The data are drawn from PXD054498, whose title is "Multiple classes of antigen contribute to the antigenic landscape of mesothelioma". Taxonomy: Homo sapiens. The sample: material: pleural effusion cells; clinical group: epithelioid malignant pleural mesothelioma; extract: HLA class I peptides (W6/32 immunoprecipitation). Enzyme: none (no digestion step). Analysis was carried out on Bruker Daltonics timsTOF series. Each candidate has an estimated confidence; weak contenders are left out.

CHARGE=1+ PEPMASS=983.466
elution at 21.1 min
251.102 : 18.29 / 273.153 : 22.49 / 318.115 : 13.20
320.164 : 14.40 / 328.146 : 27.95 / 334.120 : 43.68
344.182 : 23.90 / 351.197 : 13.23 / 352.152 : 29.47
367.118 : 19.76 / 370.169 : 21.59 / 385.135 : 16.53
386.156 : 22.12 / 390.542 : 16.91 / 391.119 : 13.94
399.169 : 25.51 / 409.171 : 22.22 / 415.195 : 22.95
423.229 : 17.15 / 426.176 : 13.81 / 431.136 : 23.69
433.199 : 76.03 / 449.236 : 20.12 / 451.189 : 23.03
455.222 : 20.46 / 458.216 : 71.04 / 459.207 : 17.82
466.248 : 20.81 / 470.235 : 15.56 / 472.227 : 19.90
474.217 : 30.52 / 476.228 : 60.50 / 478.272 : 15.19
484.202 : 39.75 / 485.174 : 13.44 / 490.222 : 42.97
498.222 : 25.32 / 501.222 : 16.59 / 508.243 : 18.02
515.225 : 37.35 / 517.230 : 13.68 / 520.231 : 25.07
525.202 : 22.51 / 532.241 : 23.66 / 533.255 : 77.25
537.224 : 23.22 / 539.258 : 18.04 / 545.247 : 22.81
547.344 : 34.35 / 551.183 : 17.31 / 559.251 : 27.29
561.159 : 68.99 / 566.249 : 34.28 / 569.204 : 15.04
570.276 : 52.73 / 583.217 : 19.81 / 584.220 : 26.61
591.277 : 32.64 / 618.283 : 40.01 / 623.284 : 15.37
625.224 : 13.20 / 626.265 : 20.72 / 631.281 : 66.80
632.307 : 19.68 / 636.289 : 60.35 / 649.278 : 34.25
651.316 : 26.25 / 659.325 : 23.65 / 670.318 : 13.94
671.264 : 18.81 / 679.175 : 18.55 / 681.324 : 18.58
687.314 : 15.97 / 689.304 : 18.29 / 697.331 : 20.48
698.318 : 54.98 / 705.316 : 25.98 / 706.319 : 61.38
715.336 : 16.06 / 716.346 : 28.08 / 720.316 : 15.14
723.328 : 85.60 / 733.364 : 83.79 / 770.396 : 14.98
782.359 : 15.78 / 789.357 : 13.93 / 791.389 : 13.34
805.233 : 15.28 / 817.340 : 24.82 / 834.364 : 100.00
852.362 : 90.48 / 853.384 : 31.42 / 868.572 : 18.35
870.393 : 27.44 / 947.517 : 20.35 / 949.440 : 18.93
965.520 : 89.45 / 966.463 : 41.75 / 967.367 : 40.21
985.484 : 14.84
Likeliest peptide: SYTVGQSEL (confidence 0.99)
Modified residues: none | Chemical formula: C42H66N10O17 | Backbone bonds with an ion: 7 of 8 | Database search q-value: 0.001 | Order not shown by the fragments: S1-Y2
What each peak is: 476.228 (y4), 533.255 (y5), 632.307 (y6), 733.364 (y7), 251.102 (b2), 352.152 (b3), 508.243 (b5), 636.289 (b6), 723.328 (b7), 852.362 (b8), 458.216 (y4-18), 459.207 (y4-17), 515.225 (y5-18), 715.336 (y7-18), 716.346 (y7-17), 433.199 (b4-18), 490.222 (b5-18), 618.283 (b6-18), 705.316 (b7-18), 706.319 (b7-17), 834.364 (b8-18), 966.463 (p-17)